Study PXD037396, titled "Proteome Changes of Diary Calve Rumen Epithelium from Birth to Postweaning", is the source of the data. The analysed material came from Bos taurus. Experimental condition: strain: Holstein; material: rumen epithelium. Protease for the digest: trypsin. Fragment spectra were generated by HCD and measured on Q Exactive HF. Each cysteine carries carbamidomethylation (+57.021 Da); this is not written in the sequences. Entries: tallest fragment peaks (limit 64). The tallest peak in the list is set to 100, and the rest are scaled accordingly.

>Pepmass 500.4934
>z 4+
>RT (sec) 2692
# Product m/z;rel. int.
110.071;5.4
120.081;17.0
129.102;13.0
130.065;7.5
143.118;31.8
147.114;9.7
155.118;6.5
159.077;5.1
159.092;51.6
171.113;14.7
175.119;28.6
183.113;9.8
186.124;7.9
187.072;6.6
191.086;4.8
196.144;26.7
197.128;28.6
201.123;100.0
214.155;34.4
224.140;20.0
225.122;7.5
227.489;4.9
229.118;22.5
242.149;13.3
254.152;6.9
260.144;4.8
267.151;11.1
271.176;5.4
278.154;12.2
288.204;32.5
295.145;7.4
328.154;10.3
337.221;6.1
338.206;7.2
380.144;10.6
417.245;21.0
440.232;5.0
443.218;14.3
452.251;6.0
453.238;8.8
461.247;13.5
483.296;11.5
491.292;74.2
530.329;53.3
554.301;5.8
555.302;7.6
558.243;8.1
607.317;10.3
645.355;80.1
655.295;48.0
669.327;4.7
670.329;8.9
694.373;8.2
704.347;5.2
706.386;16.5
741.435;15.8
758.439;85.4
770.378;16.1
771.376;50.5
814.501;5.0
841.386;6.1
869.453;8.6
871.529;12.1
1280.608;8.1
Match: AVMSAMKPGVWWPDMHR 0.99
Elemental formula: C90H135N25O21S3; Error: +0.9 ppm; Matched intensity: 21%; Backbone bonds with an ion: 8 of 16; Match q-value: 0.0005; Residues whose order the peaks leave open: A1-V2, M3-A5, M6-K7, P8-W11, M15-H16
Matched peaks:
W immonium: 159.092
y5: 655.295
a2: 143.118
y1: 175.119
y12++: 770.378
b2: 171.113
y3: 443.218
y5++: 328.154
y4: 558.243
y10: 1280.608
PGV internal: 254.152
y6: 841.386
H immonium: 110.071
PGVW internal: 440.232